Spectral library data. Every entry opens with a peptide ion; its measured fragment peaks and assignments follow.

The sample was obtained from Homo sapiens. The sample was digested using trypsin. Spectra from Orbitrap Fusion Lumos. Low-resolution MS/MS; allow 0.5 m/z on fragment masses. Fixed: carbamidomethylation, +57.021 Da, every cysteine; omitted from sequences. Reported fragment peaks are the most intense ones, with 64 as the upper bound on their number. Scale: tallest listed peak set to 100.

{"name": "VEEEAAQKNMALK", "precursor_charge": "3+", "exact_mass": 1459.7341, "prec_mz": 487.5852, "mz": [201.1, 209.2, 215.2, 227.2, 229.1, 231.2, 237.1, 241.1, 242.1, 259.1, 260.2, 304.1, 312.1, 330.2, 331.2, 355.1, 356.9, 370.1, 372.3, 381.8, 383.1, 441.2, 442.6, 446.4, 452.3, 462.4, 478.7, 483.3, 501.3, 502.3, 509.1, 512.1, 519.7, 523.5, 543.6, 552.0, 552.7, 568.8, 573.3, 576.1, 593.4, 598.3, 599.4, 608.1, 616.9, 619.1, 631.1, 663.8, 672.6, 681.4, 704.4, 705.4, 730.2, 748.2, 760.3, 762.3, 815.4, 832.4, 861.3, 903.4, 904.5, 974.5, 975.4, 1103.5], "intensity": [60.84, 11.77, 13.34, 15.32, 27.71, 15.56, 12.59, 14.43, 9.60, 19.38, 20.34, 8.81, 15.27, 10.06, 13.70, 9.70, 17.25, 10.83, 9.45, 13.46, 9.38, 14.20, 9.80, 9.26, 18.68, 21.88, 9.19, 9.22, 18.60, 17.04, 11.55, 9.00, 10.35, 8.51, 19.89, 14.62, 20.65, 9.72, 11.43, 27.66, 8.71, 13.57, 14.15, 55.22, 87.11, 27.83, 8.50, 11.07, 51.61, 100.00, 18.18, 10.35, 11.36, 76.86, 22.07, 8.56, 9.34, 15.93, 16.87, 24.72, 10.81, 30.15, 11.13, 11.54], "annotation": ["a2", "", "", "", "b2", "", "", "", "", "", "y2", "", "", "a3", "y3", "", "", "", "", "", "", "", "", "", "y8(2+)", "y4", "", "", "", "", "", "", "", "", "", "", "", "", "", "y5", "", "", "", "", "y11(2+)", "", "", "", "", "y12(2+)", "y6", "y6 iso1", "", "", "", "", "", "y7", "", "y8", "y8 iso1", "y9", "y9 iso1", "y10"]}
Probability correct: 99%